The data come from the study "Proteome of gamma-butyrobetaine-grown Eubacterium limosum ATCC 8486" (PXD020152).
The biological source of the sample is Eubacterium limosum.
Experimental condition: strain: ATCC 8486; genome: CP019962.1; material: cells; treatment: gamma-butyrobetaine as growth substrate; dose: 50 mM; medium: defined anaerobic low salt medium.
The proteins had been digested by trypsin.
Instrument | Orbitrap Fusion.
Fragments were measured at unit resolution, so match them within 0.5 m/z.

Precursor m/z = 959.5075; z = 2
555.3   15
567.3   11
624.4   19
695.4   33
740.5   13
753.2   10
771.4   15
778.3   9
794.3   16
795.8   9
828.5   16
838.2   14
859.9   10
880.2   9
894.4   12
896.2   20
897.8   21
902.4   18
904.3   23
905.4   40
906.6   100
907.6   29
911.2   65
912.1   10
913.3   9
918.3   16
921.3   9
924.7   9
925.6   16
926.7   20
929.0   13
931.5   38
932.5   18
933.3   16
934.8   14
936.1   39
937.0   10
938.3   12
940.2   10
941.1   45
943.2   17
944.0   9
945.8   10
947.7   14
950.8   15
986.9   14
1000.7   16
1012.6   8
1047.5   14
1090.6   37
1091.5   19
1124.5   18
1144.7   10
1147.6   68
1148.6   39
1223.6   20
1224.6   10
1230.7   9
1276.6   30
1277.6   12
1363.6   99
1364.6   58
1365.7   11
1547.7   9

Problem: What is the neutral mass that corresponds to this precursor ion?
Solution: 1917.000 Da, calculated as (m/z − 1.00728) × 2.

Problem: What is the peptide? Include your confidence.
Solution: LKEAISEGPQAVAGFSSAR (0.99)

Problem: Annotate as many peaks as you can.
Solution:
ion	m/z
y5	567.3
y7	695.4
y8	794.3
y11	1090.6
y12	1147.6
y13	1276.6
y14	1363.6
y16	1547.7
b5	555.3
b7	771.4
b8	828.5
b9	925.6
b11	1124.5
b12	1223.6
y6 or b6-H2O	624.4
precursor-H2O^2	950.8
y11 13C	1091.5
y12 13C	1148.6
b12 13C	1224.6
y13 13C	1277.6
y14 13C	1364.6